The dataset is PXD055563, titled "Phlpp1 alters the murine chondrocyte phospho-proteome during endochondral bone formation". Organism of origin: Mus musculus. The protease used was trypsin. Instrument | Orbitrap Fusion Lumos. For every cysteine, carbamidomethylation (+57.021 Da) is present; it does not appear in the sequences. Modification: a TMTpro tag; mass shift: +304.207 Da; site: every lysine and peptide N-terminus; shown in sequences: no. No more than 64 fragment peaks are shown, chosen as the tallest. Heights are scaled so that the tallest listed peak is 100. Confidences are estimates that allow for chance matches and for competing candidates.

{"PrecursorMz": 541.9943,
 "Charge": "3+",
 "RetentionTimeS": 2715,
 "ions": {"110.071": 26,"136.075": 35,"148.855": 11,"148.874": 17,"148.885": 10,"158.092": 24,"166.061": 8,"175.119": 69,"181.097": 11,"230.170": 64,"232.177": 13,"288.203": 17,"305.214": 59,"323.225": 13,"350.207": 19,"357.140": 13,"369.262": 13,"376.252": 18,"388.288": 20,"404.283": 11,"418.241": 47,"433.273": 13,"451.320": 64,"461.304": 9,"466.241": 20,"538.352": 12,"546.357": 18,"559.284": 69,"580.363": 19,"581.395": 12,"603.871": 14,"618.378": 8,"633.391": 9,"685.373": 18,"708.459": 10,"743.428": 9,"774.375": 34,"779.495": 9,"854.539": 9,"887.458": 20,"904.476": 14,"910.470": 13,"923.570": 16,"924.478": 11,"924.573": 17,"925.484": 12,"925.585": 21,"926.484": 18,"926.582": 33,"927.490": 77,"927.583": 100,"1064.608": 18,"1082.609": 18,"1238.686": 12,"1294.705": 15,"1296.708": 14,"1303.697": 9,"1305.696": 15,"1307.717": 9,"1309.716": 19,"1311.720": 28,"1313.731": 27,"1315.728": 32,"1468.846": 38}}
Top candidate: KLPGSDVSGR
Confidence: firm
Modifications: only the fixed ones | Formula: C58[13C]14H124N16[15N]4O21 | Monoisotopic mass: 1622.9601 Da | Error: +0.6 ppm | Cleavages seen: 5 of 9 | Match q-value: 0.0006 | Species: Mus musculus | Precursor neutral mass: 1622.961 Da
Peak assignments: 175.119 -> y1 +R | 418.241 -> y4 +VSG | 774.375 -> y8 | 887.458 -> y9 +L | 369.262 -> b1++ +K | 546.357 -> b5++ | 603.871 -> b6++ +D | 158.092 -> y1-NH3 | 305.214 -> cleaved tag